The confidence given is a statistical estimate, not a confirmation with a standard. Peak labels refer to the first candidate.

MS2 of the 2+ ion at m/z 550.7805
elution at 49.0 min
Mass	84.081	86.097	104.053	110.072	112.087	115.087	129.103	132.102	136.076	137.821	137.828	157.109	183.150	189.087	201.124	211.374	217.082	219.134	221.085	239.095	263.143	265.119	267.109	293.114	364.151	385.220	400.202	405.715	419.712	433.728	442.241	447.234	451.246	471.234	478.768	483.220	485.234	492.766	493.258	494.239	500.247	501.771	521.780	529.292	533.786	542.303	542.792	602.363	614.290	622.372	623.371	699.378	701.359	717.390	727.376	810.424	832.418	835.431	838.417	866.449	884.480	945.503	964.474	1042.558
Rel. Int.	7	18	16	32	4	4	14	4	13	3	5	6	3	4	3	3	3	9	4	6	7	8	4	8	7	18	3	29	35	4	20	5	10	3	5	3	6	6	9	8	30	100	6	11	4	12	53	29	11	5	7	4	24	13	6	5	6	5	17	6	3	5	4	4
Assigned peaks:
y1: 132.102
y2: 263.143
y3: 400.202
y7: 884.480
b2: 217.082
b6: 701.359
b7: 838.417
b7++: 419.712
b8++: 485.234
a2: 189.087
a7: 810.424
Imm-L/I: 86.097
Imm-M: 104.053
Imm-H: 110.072
Imm-R-NH3: 112.087
Match: SESRIQHML (95%)
Modified residues: none
Chemical formula: C45H77N15O15S
Calculated monoisotopic mass: 1099.5444 Da
Precursor error: +1.8 ppm
Share of listed intensity explained: 25%
Bonds covered: 4 of 8
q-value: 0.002
Taxon: Homo sapiens
Residues whose order the peaks leave open: S1-E2, S3-Q6
Likely co-fragmented peptide: RLDDNIRTV, charge 2, m/z 551.31; its peaks: y2 219.134, b3 385.220, b4 500.247, y5 602.363, b5 614.290, y6 717.390, b6 727.376, y7 832.418, y8 945.503

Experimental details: Species sampled: Homo sapiens. The study examines how knocking out single genes of the HLA class I antigen processing and presentation machinery (B2M, TAP1, TAP2, TAPBP, IRF2, PDIA3, ERAP1, GANAB, SPPL3, CANX, CALR) in isogenic HAP1 cells changes the presented immunopeptidome compared with wild type cells. Three biological replicates per clone were immunoprecipitated for HLA-I peptides and measured by DDA and DIA, alongside shotgun proteomics. Recorded for this sample: strain: HAP1; material: cultured cells; extract: HLA class I immunopeptides (W6/32 immunoprecipitation). No protease step here; the peptides were measured undigested. These are HCD spectra acquired on Q Exactive HF.